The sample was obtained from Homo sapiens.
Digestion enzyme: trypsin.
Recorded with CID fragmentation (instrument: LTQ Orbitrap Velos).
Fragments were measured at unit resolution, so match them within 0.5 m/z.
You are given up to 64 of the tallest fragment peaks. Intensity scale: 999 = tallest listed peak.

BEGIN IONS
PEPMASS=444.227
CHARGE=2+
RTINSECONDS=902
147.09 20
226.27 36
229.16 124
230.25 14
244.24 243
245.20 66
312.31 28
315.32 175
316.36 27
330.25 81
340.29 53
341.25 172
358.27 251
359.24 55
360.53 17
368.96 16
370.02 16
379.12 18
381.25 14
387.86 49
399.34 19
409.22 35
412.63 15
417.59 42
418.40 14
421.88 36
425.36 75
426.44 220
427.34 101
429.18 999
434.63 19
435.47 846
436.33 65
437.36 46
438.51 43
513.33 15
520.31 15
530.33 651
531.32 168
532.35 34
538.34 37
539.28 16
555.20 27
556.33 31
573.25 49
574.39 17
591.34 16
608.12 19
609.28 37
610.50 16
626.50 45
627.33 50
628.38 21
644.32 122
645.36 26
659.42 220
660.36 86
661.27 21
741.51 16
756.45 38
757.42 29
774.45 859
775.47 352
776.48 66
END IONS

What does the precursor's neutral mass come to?
(m/z − 1.00728) × 2 = 886.439 Da.

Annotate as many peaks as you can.
147.09 y(1)
244.24 y(2)
387.86 y(7)^2+
429.18 b(4)
435.47 p-H2O^2+
556.33 y(5)-H2O
644.32 b(6)
756.45 y(7)-H2O
774.45 y(7)
775.47 y(7) isotope

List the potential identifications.
LEADQSPK 90%

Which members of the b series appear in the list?
b4 and b6.

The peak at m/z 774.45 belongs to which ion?
The signal at m/z 774.45 is annotated y(7): the last 7 residues (EADQSPK), charge 1+.